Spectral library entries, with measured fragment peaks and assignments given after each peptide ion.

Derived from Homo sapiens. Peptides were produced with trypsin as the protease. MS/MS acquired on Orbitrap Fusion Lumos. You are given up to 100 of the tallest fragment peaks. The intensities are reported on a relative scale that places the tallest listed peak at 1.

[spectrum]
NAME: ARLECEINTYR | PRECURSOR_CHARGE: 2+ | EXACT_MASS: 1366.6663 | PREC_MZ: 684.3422
|Peak m/z|Height|annotation|
|---|---|---|
|125.869|0.227||
|128.234|0.222||
|147.111|0.203||
|175.118|0.748|y1|
|210.083|0.253||
|211.118|0.598|b2-NH3|
|228.144|0.279|b2|
|232.776|0.263||
|244.522|0.260||
|434.644|0.340||
|532.890|0.325||
|618.276|0.338||
|662.331|0.389||
|666.350|0.484|y5|
|675.335|0.613|precursor-H2O 2+|
|702.328|0.547|b6|
|898.417|0.589|y7|
|1027.462|0.490|y8|
|1140.531|1.000|y9|
|1193.557|0.423|b10|
Reliability: firm